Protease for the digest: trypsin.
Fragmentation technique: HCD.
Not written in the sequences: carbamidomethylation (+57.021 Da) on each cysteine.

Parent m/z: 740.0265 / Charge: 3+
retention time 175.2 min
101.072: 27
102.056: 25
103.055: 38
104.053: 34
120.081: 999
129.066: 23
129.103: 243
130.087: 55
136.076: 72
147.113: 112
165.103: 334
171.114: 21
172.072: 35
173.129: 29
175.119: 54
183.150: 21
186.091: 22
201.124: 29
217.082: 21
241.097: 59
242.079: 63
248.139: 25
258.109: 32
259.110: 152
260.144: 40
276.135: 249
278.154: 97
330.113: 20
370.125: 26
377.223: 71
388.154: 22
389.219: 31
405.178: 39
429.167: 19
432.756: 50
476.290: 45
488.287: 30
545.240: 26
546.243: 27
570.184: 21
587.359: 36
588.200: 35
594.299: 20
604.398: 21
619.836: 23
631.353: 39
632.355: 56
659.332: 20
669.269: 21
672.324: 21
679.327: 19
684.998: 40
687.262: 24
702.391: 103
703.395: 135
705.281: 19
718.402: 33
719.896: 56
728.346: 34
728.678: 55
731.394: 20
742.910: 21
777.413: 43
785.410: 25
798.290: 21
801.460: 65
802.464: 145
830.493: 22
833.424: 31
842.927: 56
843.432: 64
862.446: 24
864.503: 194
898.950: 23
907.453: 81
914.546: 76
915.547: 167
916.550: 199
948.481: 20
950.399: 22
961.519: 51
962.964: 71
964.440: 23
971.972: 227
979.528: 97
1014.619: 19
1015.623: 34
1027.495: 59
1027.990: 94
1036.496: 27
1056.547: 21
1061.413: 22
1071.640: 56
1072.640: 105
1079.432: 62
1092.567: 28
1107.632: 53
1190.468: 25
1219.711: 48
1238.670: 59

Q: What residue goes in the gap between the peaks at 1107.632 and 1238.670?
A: For a gap of 131.038, the match is methionine (M), with residue mass 131.040.

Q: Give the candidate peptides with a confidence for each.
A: FQEEMDTVMKDPYKVVMK
Assignment confidence: firm

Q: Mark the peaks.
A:
| m/z | ion |
|---|---|
| 101.072 | Q immonium |
| 102.056 | E immonium |
| 104.053 | M immonium |
| 120.081 | F immonium |
| 129.103 | y1-H2O |
| 130.087 | y1-NH3 |
| 136.076 | Y immonium |
| 147.113 | y1 |
| 173.129 | int TV-CO |
| 201.124 | int TV |
| 217.082 | int DT |
| 248.139 | a2 |
| 258.109 | int QE |
| 259.110 | b2-NH3 |
| 260.144 | y2-H2O |
| 276.135 | b2 |
| 278.154 | y2 |
| 377.223 | y3 |
| 388.154 | b3-NH3 |
| 389.219 | int PYK |
| 405.178 | b3 |
| 432.756 | y7^2+ |
| 476.290 | y4 |
| 488.287 | int PYKV |
| 587.359 | y5-NH3 |
| 619.836 | y10^2+ |
| 669.269 | b11-NH3^2+ |
| 718.402 | int PYKVVM |
| 719.896 | y12^2+ |
| 777.413 | y13^2+ |
| 842.927 | y14^2+ |
| 843.432 | y14^2+ 13C |
| 864.503 | y7 |
| 907.453 | y15^2+ |
| 961.519 | y8-H2O |
| 962.964 | y16-H2O^2+ |
| 971.972 | y16^2+ |
| 979.528 | y8 |
| 1107.632 | y9 |
| 1238.670 | y10 |

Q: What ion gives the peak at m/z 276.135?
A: Identity of m/z 276.135: b2 - the first 2 residues (FQ), charge 1+.

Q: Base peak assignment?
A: The m/z 120.081 peak is F immonium, meaning the immonium ion of phenylalanine.

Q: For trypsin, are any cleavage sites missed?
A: 2, on the C-terminal side of K10 and K14.

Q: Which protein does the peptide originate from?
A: Nucleolar GTP-binding protein 2 (GNL2, Q13823), residues 95 to 112.